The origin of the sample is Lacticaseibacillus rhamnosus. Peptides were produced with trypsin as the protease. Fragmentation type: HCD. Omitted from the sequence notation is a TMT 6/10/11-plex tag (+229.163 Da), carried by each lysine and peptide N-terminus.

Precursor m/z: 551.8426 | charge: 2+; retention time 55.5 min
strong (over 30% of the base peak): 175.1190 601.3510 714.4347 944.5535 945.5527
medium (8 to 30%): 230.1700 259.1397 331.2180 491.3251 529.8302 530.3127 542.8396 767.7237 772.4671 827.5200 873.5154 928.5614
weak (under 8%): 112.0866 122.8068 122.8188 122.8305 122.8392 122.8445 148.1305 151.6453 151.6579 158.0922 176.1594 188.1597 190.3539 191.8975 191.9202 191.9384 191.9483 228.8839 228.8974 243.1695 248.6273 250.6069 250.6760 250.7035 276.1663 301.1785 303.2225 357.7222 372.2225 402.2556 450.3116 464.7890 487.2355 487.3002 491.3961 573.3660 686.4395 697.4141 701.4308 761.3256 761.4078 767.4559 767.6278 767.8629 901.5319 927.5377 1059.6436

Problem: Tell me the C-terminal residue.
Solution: It is arginine (R).

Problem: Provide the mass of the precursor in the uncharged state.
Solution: Result 1101.671 Da; calc: (m/z − 1.00728) × 2.

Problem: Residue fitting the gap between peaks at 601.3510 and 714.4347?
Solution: Difference 113.0837, in line with leucine or isoleucine (L/I) (residue mass 113.0841).

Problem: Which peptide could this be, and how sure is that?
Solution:
* TAQALITR | very high

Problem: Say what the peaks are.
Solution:
175.1190  y1
276.1663  y2
573.3660  y5
701.4308  y6
772.4671  y7
331.2180  b1
402.2556  b2
530.3127  b3
601.3510  b4
714.4347  b5
827.5200  b6
928.5614  b7
158.0922  y1-NH3
259.1397  y2-NH3
372.2225  y3-NH3
697.4141  b5-NH3
303.2225  a1
686.4395  a5
542.8396  parent-H2O++
112.0866  Imm-R-NH3
230.1700  whole tag

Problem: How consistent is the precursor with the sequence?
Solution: Error in ppm: -0.2 (calculated m/z 551.8427).

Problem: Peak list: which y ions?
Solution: y1, y2, y5, y6 and y7.

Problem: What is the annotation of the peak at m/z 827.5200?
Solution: mz=827.5200; ion=b6; description=the first 6 residues (TAQALI), charge 1+